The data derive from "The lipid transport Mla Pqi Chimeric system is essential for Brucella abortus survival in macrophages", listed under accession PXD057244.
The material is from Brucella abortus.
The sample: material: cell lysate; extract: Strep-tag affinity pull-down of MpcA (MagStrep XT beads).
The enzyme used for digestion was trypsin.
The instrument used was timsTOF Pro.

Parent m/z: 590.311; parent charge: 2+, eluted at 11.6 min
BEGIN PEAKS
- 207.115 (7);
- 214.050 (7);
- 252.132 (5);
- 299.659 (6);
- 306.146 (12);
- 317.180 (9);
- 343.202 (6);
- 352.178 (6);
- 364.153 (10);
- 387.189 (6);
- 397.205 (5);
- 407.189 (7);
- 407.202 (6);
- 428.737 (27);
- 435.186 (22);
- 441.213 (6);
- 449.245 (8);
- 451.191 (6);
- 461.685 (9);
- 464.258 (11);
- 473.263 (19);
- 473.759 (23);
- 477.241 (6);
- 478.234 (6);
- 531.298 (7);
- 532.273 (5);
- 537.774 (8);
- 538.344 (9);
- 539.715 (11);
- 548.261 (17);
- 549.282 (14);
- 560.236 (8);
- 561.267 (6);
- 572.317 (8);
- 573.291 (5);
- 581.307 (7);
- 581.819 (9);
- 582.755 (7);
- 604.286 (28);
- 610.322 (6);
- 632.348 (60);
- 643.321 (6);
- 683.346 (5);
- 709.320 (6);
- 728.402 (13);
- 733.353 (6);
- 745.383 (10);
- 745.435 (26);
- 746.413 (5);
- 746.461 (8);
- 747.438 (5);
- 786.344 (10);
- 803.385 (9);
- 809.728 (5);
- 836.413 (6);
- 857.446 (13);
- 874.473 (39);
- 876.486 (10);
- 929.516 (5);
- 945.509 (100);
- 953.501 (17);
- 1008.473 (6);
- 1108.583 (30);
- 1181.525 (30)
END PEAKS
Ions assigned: {"531.298": "y4", "632.348": "y5", "745.435": "y6", "874.473": "y7", "945.509": "y8", "473.263": "y8^2", "1108.583": "y9", "306.146": "b3", "435.186": "b4", "548.261": "b5", "728.402": "y6-NH3", "857.446": "y7-NH3", "428.737": "y7-H2O^2", "464.258": "y8-H2O^2", "207.115": "a2", "407.189": "a4", "581.307": "p-H2O^2", "364.153": "internal-YAE"}
Possible peptides:
* AYAELTNNKR (0.99)
Theoretical neutral mass: 1178.6044 Da
Bonds covered: 6 of 9
Protein's organism: Brucella abortus